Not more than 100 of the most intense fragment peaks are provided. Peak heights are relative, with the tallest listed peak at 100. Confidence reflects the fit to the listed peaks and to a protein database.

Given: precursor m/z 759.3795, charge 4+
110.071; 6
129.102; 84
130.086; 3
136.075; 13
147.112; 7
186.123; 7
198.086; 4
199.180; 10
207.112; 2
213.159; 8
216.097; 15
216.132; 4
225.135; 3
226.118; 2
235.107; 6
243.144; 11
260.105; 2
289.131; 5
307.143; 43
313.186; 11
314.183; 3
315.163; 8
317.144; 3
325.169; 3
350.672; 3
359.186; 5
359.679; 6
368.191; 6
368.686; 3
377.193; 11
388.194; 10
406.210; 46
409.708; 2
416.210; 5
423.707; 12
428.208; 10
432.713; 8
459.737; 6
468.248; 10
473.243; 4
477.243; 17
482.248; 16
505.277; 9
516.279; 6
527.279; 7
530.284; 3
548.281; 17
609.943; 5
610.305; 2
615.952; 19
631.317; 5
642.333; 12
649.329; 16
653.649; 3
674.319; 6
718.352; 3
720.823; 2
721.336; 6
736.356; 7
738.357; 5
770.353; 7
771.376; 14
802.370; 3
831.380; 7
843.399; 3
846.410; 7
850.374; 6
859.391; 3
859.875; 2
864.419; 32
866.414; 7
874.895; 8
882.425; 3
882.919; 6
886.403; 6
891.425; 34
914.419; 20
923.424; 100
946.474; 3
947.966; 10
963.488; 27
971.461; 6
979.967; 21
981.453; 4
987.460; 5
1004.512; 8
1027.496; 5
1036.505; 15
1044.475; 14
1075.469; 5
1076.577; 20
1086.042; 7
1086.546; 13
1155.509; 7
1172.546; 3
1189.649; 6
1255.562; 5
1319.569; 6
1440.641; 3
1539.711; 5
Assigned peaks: 147.112: y1 | 307.143: y2 | 505.277: y4 | 642.333: y5 | 771.376: y6 | 886.403: y7 | 987.460: y8 | 1044.475: y9 | 1172.546: y10 | 1319.569: y11 | 831.380: y14(2+) | 874.895: y15(2+) | 923.424: y16(2+) | 615.952: y16(3+) | 979.967: y17(2+) | 653.649: y17(3+) | 1036.505: y18(2+) | 1086.042: y19(2+) | 243.144: b3 | 406.210: b4 | 477.243: b5 | 548.281: b6 | 649.329: b7 | 325.169: b7(2+) | 736.356: b8 | 368.686: b8(2+) | 864.419: b9 | 432.713: b9(2+) | 963.488: b10 | 482.248: b10(2+) | 1076.577: b11 | 1189.649: b12 | 129.102: y1-18 | 130.086: y1-17 | 289.131: y2-18 | 377.193: y6-18(2+) | 1155.509: y10-17 | 1255.562: y11-64 | 891.425: y16-64(2+) | 914.419: y16-18(2+) | 947.966: y17-64(2+) | 971.461: y17-17(2+) | 1004.512: y18-64(2+) | 1027.496: y18-18(2+) | 225.135: b3-18 | 226.118: b3-17 | 388.194: b4-18 | 631.317: b7-18 | 718.352: b8-18 | 359.679: b8-18(2+) | 846.410: b9-18 | 423.707: b9-18(2+) | 946.474: b10-17 | 473.243: b10-18(2+) | 530.284: b11-17(2+) | 186.123: internal-GK | 198.086: internal-SQ-18 | 207.112: internal-YA-28 | 213.159: internal-VL | 216.097: internal-SQ | 216.132: internal-SK | 235.107: internal-YA | 260.105: internal-VC(cam) | 313.186: internal-PSK | 315.163: internal-SQV | 317.144: internal-TSQ | 416.210: internal-TSQV | 527.279: internal-PSKDV | 674.319: internal-PSKDVM(ox) | 110.071: imm. H | 136.075: imm. Y | 1086.546: y19(2+)+i
Plausible peptides:
- GGKYAATSQVLLPSKDVM(ox)QGTDEHVVC(cam)K 99%
Precursor mass error: -0.3 ppm
Intensity explained: 87%
Cleavages seen: 22 of 27
From protein: Immunoglobulin heavy constant mu (IGHM, P01871)
Order not fixed by the main ion series: G1-K3, K15-V17

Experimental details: This sample is of Homo sapiens origin. Experimental condition: material: urine; clinical group: healthy; extract: protein fraction (ultrafiltration retentate, digested); fraction: fraction 7-9; method: LC-MS/MS, Q Exactive. Fragment ions were generated by HCD.